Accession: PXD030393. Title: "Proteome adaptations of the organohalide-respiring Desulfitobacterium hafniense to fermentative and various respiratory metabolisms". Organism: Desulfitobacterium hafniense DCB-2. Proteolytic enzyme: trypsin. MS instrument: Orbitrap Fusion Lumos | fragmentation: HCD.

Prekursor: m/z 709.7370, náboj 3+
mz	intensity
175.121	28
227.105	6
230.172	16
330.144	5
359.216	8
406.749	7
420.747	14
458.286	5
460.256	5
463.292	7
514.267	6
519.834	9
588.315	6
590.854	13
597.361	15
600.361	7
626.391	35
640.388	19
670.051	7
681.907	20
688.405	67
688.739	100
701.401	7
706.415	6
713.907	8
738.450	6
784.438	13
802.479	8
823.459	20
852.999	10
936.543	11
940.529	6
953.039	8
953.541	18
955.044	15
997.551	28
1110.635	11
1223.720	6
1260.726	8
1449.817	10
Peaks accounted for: 175.12 = y1; 460.26 = y4; 588.32 = y5; 701.40 = y6; 359.22 = b1; 458.29 = b2; 420.75 = b5²⁺; 590.85 = b9²⁺; 640.39 = b10²⁺; 713.91 = b11²⁺; 330.14 = y3-NH3; 784.44 = y7-CH4SO; 940.53 = y9-CH4SO; 997.55 = y10-CH4SO; 1110.64 = y11-CH4SO; 1223.72 = y12-CH4SO; 1449.82 = y14-CH4SO; 597.36 = b3-NH3; 823.46 = b5-NH3; 936.54 = b6-NH3; 688.41 = precursor-CH4SO³⁺; 230.17 = tag ion; 688.74 = precursor-CH4SO³⁺ 13C
Sequences that fit:
- (+229.16)-EVRPELIGGVM(+15.99)IQIGDR [firm, 99%]
PTMs: a TMT 6/10/11-plex tag on the N-terminus and oxidation on M11; Elemental formula: C89[13C]4H160N25[15N]O28S; Precursor mass error: +8.0 ppm; Explained intensity: 70%; Cleavages seen: 9 of 16; Protein match: ATP synthase subunit delta (atpH, B8FZ37); Location: 142-158; Organism: Desulfitobacterium hafniense; Precursor neutral mass: 2126.189 Da; Order taken from the database: R3-E5, L6-G9, I14-D16